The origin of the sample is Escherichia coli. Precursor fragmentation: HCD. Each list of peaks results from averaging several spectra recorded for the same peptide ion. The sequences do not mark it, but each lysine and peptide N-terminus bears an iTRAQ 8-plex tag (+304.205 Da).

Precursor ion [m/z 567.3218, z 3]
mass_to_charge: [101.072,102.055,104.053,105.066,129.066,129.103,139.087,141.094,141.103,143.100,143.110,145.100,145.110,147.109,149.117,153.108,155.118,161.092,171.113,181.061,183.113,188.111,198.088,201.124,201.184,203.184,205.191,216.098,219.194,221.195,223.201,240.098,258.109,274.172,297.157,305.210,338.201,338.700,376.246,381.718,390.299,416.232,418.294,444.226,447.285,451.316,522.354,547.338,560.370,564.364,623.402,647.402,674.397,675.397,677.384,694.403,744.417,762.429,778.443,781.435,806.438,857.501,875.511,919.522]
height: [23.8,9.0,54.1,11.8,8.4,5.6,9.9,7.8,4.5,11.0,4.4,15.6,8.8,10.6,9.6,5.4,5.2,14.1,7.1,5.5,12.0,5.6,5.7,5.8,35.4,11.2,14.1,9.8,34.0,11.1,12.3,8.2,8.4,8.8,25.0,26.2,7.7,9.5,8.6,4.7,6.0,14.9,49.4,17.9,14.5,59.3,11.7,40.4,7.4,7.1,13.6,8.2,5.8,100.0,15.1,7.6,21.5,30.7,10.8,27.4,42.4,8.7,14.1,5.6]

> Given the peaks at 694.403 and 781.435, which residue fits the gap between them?
The spacing of 87.032 matches serine (S), whose residue mass is 87.032.

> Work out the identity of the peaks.
451.316: y1 +K | 694.403: y3 +QD | 781.435: y4 +S | 418.294: b1 +I | 547.338: b2 +E | 675.397: b3 +Q | 806.438: b4 +M | 919.522: b5 +L | 338.700: y3-H2O++ | 390.299: a1 | 647.402: a3 | 778.443: a4 | 183.113: internal LS-H2O | 198.088: internal SQ-H2O | 201.124: internal LS | 216.098: internal SQ | 240.098: internal EQ-H2O | 258.109: internal EQ | 101.072: immonium Q | 102.055: immonium E | 104.053: immonium M | 305.210: tag ion

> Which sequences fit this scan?
IEQMLSQDK (0.99)